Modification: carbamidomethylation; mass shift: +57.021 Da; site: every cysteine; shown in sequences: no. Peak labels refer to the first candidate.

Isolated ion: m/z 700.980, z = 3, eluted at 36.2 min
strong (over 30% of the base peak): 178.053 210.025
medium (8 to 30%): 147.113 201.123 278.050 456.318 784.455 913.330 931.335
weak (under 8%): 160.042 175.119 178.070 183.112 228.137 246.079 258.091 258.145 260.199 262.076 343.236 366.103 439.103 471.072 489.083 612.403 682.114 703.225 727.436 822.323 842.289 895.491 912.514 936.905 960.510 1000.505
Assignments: 147.113 y1 +K, 260.199 y2 +L, 456.318 y4 +PV, 612.403 y6 +GV, 727.436 y7 +N(deam), 784.455 y8 +G, 912.514 y9 +Q, 931.335 b8, 895.491 y9-NH3, 842.289 b7-H2O, 913.330 b8-H2O, 201.123 a2
Likeliest peptide: EVSSCHCAPCQGN(deam)GVPVLK as its M+1 isotope
Confidence in the match: fairly confident, 85%
PTMs: deamidation on N13 | Chemical formula: C85H138N26O30S3 | Calculated mass: 2098.9234 Da | Cleavages seen: 8 of 18 | Source protein: Complement component C8 beta chain (C8B, P07358) | Order not fixed by the main ion series: E1-A8, P9-C10, G14-V15, P16-V17

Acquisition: Source species: Homo sapiens. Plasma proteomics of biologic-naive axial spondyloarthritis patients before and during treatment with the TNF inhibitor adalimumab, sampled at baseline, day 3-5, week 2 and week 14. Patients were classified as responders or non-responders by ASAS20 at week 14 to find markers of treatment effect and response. The sample: material: depleted plasma; time: baseline; treatment: none (pre-treatment); clinical group: axial spondyloarthritis, responder. Enzyme: trypsin. Spectra were acquired on Q Exactive HF.